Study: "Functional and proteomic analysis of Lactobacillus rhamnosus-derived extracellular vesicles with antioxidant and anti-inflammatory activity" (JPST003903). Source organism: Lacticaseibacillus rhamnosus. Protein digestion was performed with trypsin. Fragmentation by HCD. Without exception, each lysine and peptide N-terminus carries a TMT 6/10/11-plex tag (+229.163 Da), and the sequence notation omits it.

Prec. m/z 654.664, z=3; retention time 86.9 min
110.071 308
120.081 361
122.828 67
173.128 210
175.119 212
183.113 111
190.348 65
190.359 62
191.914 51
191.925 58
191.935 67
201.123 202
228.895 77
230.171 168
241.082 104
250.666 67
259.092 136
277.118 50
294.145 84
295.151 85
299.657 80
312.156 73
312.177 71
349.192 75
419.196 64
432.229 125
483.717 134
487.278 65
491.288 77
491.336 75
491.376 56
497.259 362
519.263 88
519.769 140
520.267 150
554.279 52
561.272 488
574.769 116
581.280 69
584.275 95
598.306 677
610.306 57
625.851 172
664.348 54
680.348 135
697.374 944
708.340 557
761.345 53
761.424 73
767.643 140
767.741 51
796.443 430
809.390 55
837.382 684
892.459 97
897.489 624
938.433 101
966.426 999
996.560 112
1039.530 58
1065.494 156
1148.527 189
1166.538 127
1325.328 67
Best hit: SDEFEEVTVVTGQHR, 99%
Formula: C81[13C]4H133N22[15N]O30 | Cleavages seen: 12 of 14 | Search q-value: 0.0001 | Protein match: UDP-N-acetylglucosamine 2-epimerase (non-hydrolyzing) (CYJ91_08835, A0AAP8J1K7) | Organism: Lacticaseibacillus rhamnosus | Observed mass: 1960.970 Da | Stretches of unproven order: S1-D2, G12-Q13
Identified fragments:
966.426  b6
697.374  y6
837.382  b5
598.306  y5
897.489  y8
708.340  b4
561.272  b3
796.443  y7
497.259  y4
120.081  imm(F)
110.071  imm(H)
175.119  y1
173.128  internal-VT-CO
201.123  internal-VT
1148.527  b8-H2O
230.171  cleaved tag
1065.494  b7
259.092  internal-EE
680.348  y6-NH3
1166.538  b8
432.229  b2
996.560  y9
183.113  internal-VT-H2O
241.082  internal-EE-H2O
938.433  a6
295.151  y2-NH3
299.657  y5 2+
349.192  y6 2+
312.177  y2
581.280  y5-NH3
809.390  a5
277.118  internal-EF